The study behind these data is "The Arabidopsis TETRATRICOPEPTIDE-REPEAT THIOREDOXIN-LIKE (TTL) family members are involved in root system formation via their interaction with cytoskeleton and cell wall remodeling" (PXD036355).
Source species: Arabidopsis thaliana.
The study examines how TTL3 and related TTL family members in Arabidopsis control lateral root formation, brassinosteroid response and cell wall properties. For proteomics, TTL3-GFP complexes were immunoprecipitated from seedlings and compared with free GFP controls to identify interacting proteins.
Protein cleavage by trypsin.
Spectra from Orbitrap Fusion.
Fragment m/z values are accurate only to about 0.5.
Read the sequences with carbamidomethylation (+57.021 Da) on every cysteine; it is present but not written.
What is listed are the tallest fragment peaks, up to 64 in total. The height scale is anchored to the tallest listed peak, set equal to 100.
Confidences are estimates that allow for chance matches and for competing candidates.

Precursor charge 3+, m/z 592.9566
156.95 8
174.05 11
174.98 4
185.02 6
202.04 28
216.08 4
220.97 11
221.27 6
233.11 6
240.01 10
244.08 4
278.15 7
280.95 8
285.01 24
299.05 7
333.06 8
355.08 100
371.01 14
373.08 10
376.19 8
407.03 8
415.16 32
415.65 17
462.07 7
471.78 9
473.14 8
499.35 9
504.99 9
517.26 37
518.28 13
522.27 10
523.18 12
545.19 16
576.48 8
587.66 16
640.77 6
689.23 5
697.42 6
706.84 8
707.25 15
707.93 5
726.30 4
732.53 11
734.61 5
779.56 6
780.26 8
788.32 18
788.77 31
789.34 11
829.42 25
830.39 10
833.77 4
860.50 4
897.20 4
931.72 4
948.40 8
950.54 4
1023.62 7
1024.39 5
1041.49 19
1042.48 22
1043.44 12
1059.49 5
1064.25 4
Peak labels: 333.06 = y2; 517.26 = y4; 829.42 = y7; 415.16 = y7^2; 1041.49 = y9; 707.25 = y12^2; 471.78 = y12^3; 788.77 = y13^2; 202.04 = b2; 948.40 = b8; 523.18 = b9^2; 576.48 = y10-H2O^2; 640.77 = y11-H2O^2; 185.02 = b2-NH3; 462.07 = b4-NH3; 174.05 = a2; 518.28 = y4 M+1; 830.39 = y7 M+1
Candidate: SNYNEKPDPSKPSWK
Confidence: high, 99%
Modified residues: none
Elemental formula: C79H117N21O26
Calculated mass: 1775.8479 Da
Bonds covered: 7 of 14
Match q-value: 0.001
Source protein: Beta-glucosidase 21 (BGLU21, Q9C525)
Protein positions: 351-365
Termini: one end was not made by the enzyme
Order taken from the database: S1-N2, N4-K6, P7-D8, S10-K11, P12-S13, W14-K15